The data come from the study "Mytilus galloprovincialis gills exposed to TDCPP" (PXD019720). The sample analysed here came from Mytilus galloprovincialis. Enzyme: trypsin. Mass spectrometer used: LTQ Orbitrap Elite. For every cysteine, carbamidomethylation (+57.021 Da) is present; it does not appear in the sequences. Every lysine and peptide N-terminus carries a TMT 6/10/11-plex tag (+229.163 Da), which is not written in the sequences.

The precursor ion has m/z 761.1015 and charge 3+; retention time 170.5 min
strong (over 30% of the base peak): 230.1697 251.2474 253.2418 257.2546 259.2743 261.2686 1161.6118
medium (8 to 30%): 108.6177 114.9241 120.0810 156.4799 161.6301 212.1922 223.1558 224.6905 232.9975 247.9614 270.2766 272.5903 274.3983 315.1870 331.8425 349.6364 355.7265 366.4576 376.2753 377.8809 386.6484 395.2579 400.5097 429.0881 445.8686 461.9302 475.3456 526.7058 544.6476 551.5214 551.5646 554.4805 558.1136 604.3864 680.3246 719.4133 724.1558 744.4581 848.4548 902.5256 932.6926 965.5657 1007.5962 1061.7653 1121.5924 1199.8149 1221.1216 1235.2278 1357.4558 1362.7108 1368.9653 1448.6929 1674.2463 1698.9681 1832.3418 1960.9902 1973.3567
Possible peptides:
* GYKEALEAIEDEVK 90%
Elemental formula: C94[13C]12H172N19[15N]3O32 | Calculated monoisotopic mass: 2280.2822 Da | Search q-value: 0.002 | Organism: Mytilus galloprovincialis
Peak assignments:
230.1697	tag ion
376.2753	y1
395.2579	b3-18^2
475.3456	y2
604.3864	y3
719.4133	y4
848.4548	y5
1007.5962	b5
1161.6118	y8